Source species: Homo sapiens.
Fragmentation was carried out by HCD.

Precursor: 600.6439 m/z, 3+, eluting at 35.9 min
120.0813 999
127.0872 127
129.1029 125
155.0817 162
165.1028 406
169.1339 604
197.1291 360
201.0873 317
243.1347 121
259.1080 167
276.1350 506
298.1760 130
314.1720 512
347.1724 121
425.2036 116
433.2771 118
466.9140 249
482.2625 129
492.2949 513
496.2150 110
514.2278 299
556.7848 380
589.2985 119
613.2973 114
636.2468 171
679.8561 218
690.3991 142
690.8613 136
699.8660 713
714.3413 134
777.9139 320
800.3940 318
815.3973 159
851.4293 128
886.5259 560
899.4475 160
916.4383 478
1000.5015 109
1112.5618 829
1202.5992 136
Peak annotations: 120.0813 is imm. F; 129.1029 is y1-18; 259.1080 is b2-17; 276.1350 is b2; 298.1760 is internal PVT; 314.1720 is internal AEI; 347.1724 is b3; 496.2150 is y4-18; 514.2278 is y4; 556.7848 is y10^2; 589.2985 is b5; 613.2973 is y5; 714.3413 is y6; 815.3973 is y7; 916.4383 is y8; 1112.5618 is y10
Top hit: FQAEIVPVTTTVHDDK
Certainty: secure, 99%
Other contenders: nothing close
Modifications: none
Calculated monoisotopic mass: 1798.9101 Da
Error: -0.1 ppm
Organism: Homo sapiens
Stretches of unproven order: F1-Q2, E4-I5, P7-V8, H13-K16